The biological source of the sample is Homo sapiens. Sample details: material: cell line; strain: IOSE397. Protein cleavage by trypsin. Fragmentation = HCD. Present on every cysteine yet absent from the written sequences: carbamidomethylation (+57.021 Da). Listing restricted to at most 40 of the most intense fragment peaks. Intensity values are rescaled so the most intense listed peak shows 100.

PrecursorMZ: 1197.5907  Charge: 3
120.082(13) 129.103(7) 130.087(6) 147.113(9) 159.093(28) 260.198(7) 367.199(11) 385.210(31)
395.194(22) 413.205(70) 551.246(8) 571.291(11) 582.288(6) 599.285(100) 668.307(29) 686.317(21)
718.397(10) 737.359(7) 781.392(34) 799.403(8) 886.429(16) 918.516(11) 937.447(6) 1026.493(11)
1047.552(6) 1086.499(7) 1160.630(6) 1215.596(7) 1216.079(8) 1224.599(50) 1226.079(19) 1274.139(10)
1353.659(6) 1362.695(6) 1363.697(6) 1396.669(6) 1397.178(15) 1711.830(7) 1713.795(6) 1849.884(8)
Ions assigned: 147.113: y1+ +K, 260.198: y2+ +L, 718.397: y6+, 918.516: y8+ +SL, 1047.552: y9+ +E, 1160.630: y10+ +L, 1362.695: y12+ +SD, 1711.830: y15+ +SFD, 1224.599: y22++, 1274.139: y23++ +V, 1396.669: y26++ +SSA, 413.205: b4+, 599.285: b5+ +W, 686.317: b6+ +S, 799.403: b7+ +L, 886.429: b8+ +S, 1216.079: b23++, 129.103: y1-H2O+, 130.087: y1-NH3+, 1215.596: y22-H2O++, 395.194: b4-H2O+, 668.307: b6-H2O+, 781.392: b7-H2O+, 1026.493: b10-H2O+, 1713.795: b32-H2O++, 385.210: a4+, 571.291: a5+, 120.082: immonium F, 159.093: immonium W, 1363.697: y12+ iso1, 1397.178: y26++ iso1
ID: (pyro)-QTSLWSLSSAVPSQSSIHSFDSDLESLCNALLK
Match confidence: probable
Mods: cyclisation to pyroglutamate on the N-terminus; Calculated mass: 3589.7246 Da; Mass error: +7.1 ppm; Backbone bonds with an ion: 15 of 32; Protein match: Nuclear pore complex protein Nup214 (NUP214, P35658); Taxon: Homo sapiens; Residues whose order the peaks leave open: Q1-L4, S9-A10, P12-H18, S19-D21, S22-D23, S26-L27, C28-L31